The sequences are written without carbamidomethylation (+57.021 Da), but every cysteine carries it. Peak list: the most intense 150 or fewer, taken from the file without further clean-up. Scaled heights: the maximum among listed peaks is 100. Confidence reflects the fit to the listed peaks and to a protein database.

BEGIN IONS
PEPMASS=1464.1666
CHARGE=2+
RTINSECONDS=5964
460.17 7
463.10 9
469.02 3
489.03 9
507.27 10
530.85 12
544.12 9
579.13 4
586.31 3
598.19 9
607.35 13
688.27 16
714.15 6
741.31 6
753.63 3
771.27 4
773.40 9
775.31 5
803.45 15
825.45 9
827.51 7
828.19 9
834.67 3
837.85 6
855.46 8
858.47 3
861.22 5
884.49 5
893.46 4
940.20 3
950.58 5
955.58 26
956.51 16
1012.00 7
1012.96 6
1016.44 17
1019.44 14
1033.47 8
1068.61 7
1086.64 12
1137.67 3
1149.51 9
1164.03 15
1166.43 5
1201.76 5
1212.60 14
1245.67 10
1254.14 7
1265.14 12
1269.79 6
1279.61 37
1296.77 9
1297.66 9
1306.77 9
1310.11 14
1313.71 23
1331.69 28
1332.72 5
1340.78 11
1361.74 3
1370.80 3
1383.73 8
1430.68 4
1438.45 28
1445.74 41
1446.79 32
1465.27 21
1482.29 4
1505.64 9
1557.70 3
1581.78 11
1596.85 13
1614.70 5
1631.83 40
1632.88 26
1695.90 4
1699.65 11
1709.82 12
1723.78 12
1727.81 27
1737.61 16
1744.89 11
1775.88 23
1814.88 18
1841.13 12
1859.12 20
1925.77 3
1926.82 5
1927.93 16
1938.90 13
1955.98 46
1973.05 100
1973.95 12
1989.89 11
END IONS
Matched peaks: [(858.47, "y9"), (955.58, "y10"), (1086.64, "y11"), (1331.69, "y13"), (1445.74, "y14"), (1631.83, "y15"), (1744.89, "y16"), (1989.89, "y18"), (825.45, "b6"), (1296.77, "b10"), (1596.85, "b12"), (1727.81, "b13"), (1068.61, "y11-H2O"), (1313.71, "y13-H2O"), (1614.70, "y15-NH3"), (1166.43, "b9-NH3"), (1279.61, "b10-NH3"), (1709.82, "b13-H2O"), (1973.05, "b15 or y18-NH3"), (956.51, "y10 13C"), (1297.66, "b10 13C"), (1332.72, "y13 13C"), (1446.79, "y14 13C"), (1632.88, "y15 13C")]
Proposed peptides:
1. MAFEWCLMNIWNMNMPGELNIGAGK, probability 0.90
Theoretical neutral mass: 2926.3097 Da
Precursor error: +3.1 ppm
Intensity explained: 43%
Cleavages seen: 10 of 24
Protein match: RESC1/2 CYTH-like domain-containing protein (28H13.250, Q586X1)
Location: 223-247
Taxon: Trypanosoma brucei

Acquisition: The sample was obtained from Trypanosoma brucei brucei TREU927. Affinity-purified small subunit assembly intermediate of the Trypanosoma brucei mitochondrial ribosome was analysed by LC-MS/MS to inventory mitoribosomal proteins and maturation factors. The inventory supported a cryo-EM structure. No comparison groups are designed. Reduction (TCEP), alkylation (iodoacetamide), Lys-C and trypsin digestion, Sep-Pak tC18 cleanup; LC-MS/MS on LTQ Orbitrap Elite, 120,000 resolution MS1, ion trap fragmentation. The protein sample was treated with trypsin for digestion. The spectra were recorded on LTQ Orbitrap Elite. Expect fragment mass errors of up to 0.5 m/z.